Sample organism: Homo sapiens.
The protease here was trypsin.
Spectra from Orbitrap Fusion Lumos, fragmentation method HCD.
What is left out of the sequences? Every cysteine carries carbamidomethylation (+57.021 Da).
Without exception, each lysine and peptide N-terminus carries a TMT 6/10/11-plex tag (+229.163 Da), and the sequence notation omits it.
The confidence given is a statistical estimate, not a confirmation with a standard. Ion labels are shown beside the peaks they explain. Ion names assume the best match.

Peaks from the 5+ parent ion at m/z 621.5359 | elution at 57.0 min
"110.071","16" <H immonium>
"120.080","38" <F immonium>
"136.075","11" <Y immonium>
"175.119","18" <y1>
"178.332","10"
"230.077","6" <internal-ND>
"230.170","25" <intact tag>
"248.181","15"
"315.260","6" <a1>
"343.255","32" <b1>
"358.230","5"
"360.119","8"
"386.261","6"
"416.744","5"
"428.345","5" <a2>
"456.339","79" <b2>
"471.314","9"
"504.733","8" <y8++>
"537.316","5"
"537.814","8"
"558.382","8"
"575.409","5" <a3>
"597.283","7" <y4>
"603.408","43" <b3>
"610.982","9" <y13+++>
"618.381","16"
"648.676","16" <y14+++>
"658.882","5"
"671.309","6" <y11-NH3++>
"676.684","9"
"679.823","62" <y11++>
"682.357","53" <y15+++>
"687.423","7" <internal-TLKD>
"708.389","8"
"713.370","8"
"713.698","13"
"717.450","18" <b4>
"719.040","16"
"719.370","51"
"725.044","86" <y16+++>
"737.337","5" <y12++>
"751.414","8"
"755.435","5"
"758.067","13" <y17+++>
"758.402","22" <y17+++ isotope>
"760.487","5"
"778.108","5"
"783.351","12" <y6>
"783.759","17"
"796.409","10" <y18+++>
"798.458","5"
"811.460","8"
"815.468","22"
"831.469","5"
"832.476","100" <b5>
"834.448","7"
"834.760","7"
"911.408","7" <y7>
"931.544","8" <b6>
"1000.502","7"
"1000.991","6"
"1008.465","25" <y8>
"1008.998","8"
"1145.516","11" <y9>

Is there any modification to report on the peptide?
None to report.

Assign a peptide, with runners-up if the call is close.
1. LLFNDVQTLKDGRHPQGEQMYR, probability 99%

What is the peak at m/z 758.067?
m/z 758.067 represents y17+++, namely the last 17 residues (VQTLKDGRHPQGEQMYR), charge 3+.